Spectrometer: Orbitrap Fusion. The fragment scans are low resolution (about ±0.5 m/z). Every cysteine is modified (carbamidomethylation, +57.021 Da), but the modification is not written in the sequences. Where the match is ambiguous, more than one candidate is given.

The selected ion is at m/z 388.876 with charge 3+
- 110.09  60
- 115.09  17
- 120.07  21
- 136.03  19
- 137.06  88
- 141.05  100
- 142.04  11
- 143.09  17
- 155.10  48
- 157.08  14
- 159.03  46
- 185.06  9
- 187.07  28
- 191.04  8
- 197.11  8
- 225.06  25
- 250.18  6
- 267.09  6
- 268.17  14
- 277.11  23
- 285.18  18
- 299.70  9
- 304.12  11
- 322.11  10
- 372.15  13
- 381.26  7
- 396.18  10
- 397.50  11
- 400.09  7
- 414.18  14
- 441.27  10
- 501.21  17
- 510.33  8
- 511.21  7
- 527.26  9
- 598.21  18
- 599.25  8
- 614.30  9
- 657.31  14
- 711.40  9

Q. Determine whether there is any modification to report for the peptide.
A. Yes, the peptide bears a heavy SILAC label on K10.

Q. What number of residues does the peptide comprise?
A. Peptide length = 10 residues.

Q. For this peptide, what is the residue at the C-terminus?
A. Residue: lysine (K).

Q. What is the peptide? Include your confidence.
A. ADPSHFELLK(+8.01)
Chance of being right: 99%

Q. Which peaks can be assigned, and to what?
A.
H immonium: 110.09
F immonium: 120.07
y1-H2O+: 137.06
y1+: 155.10
a2+: 159.03
b2+: 187.07
y2-H2O+: 250.18
b3-NH3+: 267.09
y2+: 268.17
y3+: 381.26
y7++: 441.27
y4+: 510.33
y5+: 657.31

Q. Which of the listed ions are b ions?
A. b2.

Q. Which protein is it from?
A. Ribosomal protein S6 kinase alpha-1 (RPS6KA1, Q15418), residues 57 to 66.

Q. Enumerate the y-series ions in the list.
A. y1, y2, y3, y4, y5 and y7.

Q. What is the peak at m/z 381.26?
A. m/z 381.26 is labelled y3+, which refers to the last 3 residues (LLK), charge 1+.